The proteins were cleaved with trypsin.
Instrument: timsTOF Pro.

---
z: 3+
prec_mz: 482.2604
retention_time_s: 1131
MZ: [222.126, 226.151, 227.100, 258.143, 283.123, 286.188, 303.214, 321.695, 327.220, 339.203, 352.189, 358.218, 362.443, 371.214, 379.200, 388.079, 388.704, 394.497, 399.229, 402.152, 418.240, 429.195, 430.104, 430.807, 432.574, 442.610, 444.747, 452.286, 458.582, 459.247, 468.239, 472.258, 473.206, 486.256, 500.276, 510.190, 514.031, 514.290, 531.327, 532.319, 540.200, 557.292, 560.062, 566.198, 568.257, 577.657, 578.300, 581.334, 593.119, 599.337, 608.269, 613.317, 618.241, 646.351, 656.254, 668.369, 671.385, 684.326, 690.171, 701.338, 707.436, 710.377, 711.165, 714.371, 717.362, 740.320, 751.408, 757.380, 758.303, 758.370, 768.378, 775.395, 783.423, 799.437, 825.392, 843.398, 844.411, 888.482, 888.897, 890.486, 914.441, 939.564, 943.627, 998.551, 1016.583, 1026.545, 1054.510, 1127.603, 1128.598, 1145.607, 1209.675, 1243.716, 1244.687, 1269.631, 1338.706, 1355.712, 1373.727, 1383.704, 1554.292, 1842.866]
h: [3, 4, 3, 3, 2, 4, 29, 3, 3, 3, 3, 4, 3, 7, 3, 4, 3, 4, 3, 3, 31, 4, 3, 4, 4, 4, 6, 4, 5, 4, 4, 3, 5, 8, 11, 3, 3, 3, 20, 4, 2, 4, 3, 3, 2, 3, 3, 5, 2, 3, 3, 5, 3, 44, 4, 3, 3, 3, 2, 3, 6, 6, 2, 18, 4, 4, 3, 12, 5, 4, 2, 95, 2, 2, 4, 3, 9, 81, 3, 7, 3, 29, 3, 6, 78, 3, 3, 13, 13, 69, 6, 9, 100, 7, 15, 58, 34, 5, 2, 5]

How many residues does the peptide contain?
12 residues in total.

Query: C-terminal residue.
It is arginine (R).

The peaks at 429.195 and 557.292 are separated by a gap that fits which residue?
The observed gap, 128.097, agrees with the residue mass of lysine (K), 128.095.

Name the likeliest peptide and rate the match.
AEVEKIEDIDKR 0.99

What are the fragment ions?
258.143 (EK internal) | 286.188 (y2-NH3) | 303.214 (y2) | 379.200 (y6-H2O++) | 418.240 (y3) | 429.195 (b4) | 444.747 (y7++) | 458.582 (y11+++) | 486.256 (EVEK internal) | 500.276 (y8-NH3++) | 514.290 (y4-NH3) | 531.327 (y4) | 557.292 (b5) | 646.351 (y5) | 757.380 (y6-H2O) | 758.370 (y6-NH3) | 775.395 (y6) | 888.482 (y7) | 914.441 (b8) | 998.551 (y8-H2O) | 1016.583 (y8) | 1127.603 (y9-H2O) | 1128.598 (y9-NH3) | 1145.607 (y9) | 1244.687 (y10) | 1355.712 (y11-H2O) | 1373.727 (y11)